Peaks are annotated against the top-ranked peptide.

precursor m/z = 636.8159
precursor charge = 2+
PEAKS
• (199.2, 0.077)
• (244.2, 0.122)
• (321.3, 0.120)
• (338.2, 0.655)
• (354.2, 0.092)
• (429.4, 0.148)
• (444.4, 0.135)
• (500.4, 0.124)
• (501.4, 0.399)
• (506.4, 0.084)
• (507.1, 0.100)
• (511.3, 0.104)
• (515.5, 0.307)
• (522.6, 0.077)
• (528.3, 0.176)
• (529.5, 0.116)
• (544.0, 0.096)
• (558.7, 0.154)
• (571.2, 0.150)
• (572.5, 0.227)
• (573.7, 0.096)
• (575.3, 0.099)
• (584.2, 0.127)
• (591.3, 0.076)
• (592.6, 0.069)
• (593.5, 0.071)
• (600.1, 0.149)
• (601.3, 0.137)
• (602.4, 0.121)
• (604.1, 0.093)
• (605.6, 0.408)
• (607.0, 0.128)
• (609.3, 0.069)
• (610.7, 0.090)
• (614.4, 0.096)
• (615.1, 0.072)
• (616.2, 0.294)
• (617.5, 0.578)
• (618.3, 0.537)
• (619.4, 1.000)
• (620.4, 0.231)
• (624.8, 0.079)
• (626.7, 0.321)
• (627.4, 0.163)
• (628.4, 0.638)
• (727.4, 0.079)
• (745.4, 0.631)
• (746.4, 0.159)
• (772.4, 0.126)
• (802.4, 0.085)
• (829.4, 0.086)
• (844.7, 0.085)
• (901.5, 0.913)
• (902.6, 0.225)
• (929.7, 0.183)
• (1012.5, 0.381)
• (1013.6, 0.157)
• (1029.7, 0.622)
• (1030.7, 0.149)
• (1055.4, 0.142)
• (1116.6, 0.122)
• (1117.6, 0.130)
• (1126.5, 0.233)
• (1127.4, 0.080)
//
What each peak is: 444.4 y4; 501.4 y5; 616.2 y6; 745.4 y7; 844.7 y8; 901.5 y9; 1029.7 y10; 515.5 y10^2; 1116.6 y11; 244.2 b2; 429.4 b4; 528.3 b5; 772.4 b7; 829.4 b8; 1055.4 b10; 1126.5 b11; 727.4 y7-18; 354.2 b3-18; 511.3 b5-17; 500.4 a5; 746.4 y7 M+1; 902.6 y9 M+1; 1030.7 y10 M+1; 1127.4 b11 M+1
Proposed peptide: (cam)-VSQGVEDGPEAK
Confidence in the match: moderate, 80%
Next best: none
Neutral mass: 1271.617 Da

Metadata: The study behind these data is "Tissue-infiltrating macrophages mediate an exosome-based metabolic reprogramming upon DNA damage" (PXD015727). Derived from Mus musculus. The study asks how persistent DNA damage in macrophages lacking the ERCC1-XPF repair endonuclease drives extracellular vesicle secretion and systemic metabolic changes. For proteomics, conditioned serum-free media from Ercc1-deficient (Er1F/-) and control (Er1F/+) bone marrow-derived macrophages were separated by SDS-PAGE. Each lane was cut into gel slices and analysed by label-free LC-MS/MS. The sample: run type: fraction series; material: bone marrow-derived macrophage conditioned medium; medium: serum-free medium; time: 24 hours culture; extract: SDS-PAGE gel slices, in-gel trypsin digest. Cleaved with trypsin. MS/MS acquired on LTQ Orbitrap. Expect fragment mass errors of up to 0.5 m/z.